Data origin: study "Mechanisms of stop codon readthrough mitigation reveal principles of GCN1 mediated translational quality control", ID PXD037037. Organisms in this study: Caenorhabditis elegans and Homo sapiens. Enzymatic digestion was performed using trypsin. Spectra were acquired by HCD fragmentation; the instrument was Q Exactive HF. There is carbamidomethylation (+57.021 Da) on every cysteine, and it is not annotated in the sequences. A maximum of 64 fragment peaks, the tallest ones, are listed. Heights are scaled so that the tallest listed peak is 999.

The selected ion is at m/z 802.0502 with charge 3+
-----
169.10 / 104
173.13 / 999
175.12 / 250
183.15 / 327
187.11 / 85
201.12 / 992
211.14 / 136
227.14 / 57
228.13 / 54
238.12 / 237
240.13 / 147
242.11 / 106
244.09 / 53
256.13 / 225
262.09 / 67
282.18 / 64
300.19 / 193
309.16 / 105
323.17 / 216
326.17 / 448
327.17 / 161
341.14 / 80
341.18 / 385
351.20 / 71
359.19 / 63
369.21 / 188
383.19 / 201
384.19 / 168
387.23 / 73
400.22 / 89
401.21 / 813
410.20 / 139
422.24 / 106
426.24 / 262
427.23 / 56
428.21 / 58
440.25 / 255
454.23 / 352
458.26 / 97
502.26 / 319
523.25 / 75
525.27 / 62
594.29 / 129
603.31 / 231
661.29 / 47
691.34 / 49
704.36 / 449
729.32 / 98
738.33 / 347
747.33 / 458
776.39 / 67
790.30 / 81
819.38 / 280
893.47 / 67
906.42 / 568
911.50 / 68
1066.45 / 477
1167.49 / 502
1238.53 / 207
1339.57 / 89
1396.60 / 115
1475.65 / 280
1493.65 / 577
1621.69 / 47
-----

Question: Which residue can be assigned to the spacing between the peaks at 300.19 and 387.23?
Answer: The residue matching the gap of 87.04 is serine (S), residue mass 87.03.

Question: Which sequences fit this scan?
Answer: TVVSAPIDGAPGTATCSDTTTPER
Conf.: near certain, 99%

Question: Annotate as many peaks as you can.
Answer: a2 at 173.13 | b2 at 201.12 | y3 at 401.21 | y14 at 1493.65 | y8 at 906.42 | y10 at 1167.49 | y9 at 1066.45 | y14(2+) at 747.33 | y6 at 704.36 | int. PID at 326.17 | int. PIDGA at 454.23 | y14-H2O(2+) at 738.33 | int. PI-CO at 183.15 | y4 at 502.26 | y14-H2O at 1475.65 | y7 at 819.38 | b5-H2O at 440.25 | y1 at 175.12 | int. SAP-H2O at 238.12 | y5 at 603.31 | int. SAP at 256.13 | y11 at 1238.53 | int. PIDG at 383.19 | b3 at 300.19 | b4-H2O at 369.21 | y3-NH3 at 384.19 | int. APGT at 327.17 | int. PI at 211.14 | y13 at 1396.60 | int. AP at 169.10 | b5 at 458.26 | int. VS at 187.11 | int. DGAP at 341.14 | b4 at 387.23 | int. TC at 262.09 | b10-H2O at 893.47 | b3-H2O at 282.18 | int. PGTAT at 428.21 | int. DGA at 244.09 | y12-H2O(2+) at 661.29

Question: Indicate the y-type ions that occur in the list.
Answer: y1, y3, y4, y5, y6, y7, y8, y9, y10, y11, y13 and y14.